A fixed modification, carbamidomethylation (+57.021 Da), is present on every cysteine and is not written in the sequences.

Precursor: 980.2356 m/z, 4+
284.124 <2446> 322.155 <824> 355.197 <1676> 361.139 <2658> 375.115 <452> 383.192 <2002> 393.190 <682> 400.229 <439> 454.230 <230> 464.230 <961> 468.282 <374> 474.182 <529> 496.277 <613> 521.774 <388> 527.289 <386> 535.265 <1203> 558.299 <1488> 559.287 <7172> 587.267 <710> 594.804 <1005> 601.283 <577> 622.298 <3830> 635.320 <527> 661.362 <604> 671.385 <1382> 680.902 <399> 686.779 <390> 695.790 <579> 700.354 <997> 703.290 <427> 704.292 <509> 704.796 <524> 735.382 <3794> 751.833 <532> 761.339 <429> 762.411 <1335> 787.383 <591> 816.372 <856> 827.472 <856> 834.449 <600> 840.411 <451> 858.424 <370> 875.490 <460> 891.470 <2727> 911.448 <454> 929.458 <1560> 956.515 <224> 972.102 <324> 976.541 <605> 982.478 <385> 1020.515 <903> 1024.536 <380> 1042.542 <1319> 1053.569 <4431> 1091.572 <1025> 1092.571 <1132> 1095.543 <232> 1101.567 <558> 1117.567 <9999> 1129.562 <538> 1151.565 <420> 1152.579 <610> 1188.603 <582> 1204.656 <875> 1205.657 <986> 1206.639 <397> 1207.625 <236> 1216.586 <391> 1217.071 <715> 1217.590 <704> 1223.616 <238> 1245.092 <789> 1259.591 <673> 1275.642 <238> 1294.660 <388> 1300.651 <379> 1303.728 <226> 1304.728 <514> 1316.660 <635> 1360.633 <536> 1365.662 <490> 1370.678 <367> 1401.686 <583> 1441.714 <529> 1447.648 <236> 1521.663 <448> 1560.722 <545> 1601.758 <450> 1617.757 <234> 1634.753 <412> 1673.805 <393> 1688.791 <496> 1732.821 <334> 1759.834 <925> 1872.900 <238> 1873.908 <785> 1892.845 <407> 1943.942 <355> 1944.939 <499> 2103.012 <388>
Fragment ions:
284.124 PEG internal
322.155 y2
375.115 SDGD internal
383.192 PEGV internal
393.190 y3
400.229 y4-CH4SO
464.230 y4
496.277 PEGVI internal
527.289 y11-CH4SO 2+
535.265 y5
558.299 y6-CH4SO
559.287 y11 2+
594.804 y12 2+
601.283 b6
622.298 y6
671.385 y7-CH4SO
700.354 b7
735.382 y7
787.383 b8
827.472 y9-CH4SO
834.449 y8
840.411 b9-H2O
858.424 b9
891.470 y9
911.448 b10-H2O
929.458 b10
956.515 y10-CH4SO
1020.515 y10
1024.536 b11-H2O
1042.542 b11
1053.569 y11-CH4SO
1117.567 y11
1129.562 b12
1188.603 y12
1216.586 b24 2+
1245.092 b25 2+
1316.660 y14
1360.633 b14
1365.662 b28 2+
Plausible peptides: {"LISDGDVSAAISCAFSGTNIHALMGIGAAPEGVISAAAM[Oxidation]R": "very high"}
Modified residues: oxidation on M39
Elemental formula: C166H273N47O56S3
Calculated mass: 3916.9121 Da
Precursor mass error: +0.3 ppm
Backbone bonds with an ion: 22 of 39
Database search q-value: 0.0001
Organism: Synechocystis sp.

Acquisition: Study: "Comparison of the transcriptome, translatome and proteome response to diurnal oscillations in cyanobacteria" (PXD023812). The sample was sourced from Synechocystis sp. PCC 6803 substr. GT-I. For digestion, trypsin was used. How were the spectra acquired? On Q Exactive HF, using HCD.